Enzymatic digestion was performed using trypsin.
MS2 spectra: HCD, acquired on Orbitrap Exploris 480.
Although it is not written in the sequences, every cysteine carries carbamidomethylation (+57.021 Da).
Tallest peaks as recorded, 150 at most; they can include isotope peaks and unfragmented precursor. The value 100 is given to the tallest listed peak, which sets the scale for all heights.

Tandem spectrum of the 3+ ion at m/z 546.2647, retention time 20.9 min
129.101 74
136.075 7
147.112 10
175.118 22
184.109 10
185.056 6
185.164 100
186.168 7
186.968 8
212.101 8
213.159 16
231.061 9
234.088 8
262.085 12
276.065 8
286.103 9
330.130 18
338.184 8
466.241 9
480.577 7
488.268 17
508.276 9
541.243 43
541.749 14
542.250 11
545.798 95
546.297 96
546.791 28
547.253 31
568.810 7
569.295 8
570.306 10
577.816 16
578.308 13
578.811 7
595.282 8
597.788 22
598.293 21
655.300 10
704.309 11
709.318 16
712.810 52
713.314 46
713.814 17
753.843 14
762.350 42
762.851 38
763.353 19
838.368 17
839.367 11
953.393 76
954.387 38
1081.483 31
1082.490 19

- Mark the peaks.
  175.12  y1 +R
338.18  y2 +Y
466.24  y3 +Q
595.28  y4 +E
709.32  y5 +N
838.37  y6 +E
953.39  y7 +D
1081.48  y8 +K
541.24  y8++
597.79  y9++ +L
655.30  y10++ +D
712.81  y11++ +D
762.35  y12++ +V
213.16  b2 +IV
704.31  y11-NH3++
753.84  y12-NH3++
185.16  a2
231.06  internal DD
330.13  internal VDD
136.08  imm. Y
186.17  a2 isotope
541.75  y8++ isotope
542.25  y8++ 2nd isotope
598.29  y9++ isotope
713.31  y11++ isotope
713.81  y11++ 2nd isotope
762.85  y12++ isotope
763.35  y12++ 2nd isotope
839.37  y6 isotope
1082.49  y8 isotope

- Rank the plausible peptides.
  IVDDLKDENEQYR (prob. 99%)

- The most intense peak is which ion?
  m/z 185.164, ion a2, the first 2 residues (IV), charge 1+, minus CO.

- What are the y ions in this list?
  y1, y2, y3, y4, y5, y6, y7, y8, y9, y10, y11 and y12.